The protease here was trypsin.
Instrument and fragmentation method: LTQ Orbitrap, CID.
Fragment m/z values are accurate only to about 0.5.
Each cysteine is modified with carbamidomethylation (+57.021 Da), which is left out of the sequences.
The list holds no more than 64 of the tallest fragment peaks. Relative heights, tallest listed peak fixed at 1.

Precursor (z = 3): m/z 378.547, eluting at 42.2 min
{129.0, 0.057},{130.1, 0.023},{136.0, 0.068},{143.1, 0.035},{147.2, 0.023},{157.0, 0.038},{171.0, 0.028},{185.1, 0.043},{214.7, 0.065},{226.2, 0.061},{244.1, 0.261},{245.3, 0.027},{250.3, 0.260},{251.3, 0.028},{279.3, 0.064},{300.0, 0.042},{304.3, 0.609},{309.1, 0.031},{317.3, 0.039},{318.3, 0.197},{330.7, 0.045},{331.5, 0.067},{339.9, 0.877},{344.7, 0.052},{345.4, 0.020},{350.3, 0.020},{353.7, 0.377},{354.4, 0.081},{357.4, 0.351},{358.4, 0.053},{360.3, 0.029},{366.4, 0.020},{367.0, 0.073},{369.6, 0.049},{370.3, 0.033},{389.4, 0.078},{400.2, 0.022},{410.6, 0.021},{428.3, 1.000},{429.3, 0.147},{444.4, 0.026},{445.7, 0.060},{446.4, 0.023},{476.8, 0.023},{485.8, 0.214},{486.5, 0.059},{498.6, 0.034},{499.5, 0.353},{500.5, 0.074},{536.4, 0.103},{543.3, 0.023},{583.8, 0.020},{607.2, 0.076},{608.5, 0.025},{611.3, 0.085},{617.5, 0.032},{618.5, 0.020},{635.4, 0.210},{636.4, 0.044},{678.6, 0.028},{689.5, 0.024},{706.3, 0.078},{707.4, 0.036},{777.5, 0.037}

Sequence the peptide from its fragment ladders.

Precursor record: m/z 378.547 | charge 3+ | neutral mass 1132.619 Da.

Beginning at water plus a proton (19.018), read the y ions from the C-terminus:
y1 147.2: +128.2 = K/Q
y2 244.1: +96.9 = P
y3 357.4: +113.3 = L/I
y4 428.3: +70.9 = A
y5 499.5: +71.2 = A
From the final y ion to the full peptide (MH+): 634.1 = a gap of unknown composition

With a proton (1.007) as the starting point, the b ladder from the N-terminus reads:
b2 279.3: +278.3 = possibly D + Y, or F + M, or M + M(+15.99)
b4 536.4: +257.1 = possibly A + W, or C(+57.02) + P, or E + K/Q, or R + T
b5 635.4: +99.0 = V
b6 706.3: +70.9 = A
b7 777.5: +71.2 = A
Delta (MH+ - H2O - last b): 338.1 = a gap of unknown composition

Reading, N- to C-terminus: <278.3><257.1>VAALP(K/Q) (unresolved stretches are given as masses). Any L could be I.

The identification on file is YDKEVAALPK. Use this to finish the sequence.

278.3 Da is YD, whose residues add up to 278.090.
257.1 Da is KE, whose residues add up to 257.138.
Peptide mass: 1132.613 Da (calculated).

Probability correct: 99%
Fragment assignments: 147.2 = y1, 244.1 = y2, 250.3 = y5(2+), 279.3 = b2, 318.3 = b5(2+), 353.7 = b6(2+), 357.4 = y3, 358.4 = y3 M+1, 428.3 = y4, 429.3 = y4 M+1, 499.5 = y5, 500.5 = y5 M+1, 536.4 = b4, 635.4 = b5, 636.4 = b5 M+1, 706.3 = b6, 707.4 = b6 M+1, 777.5 = b7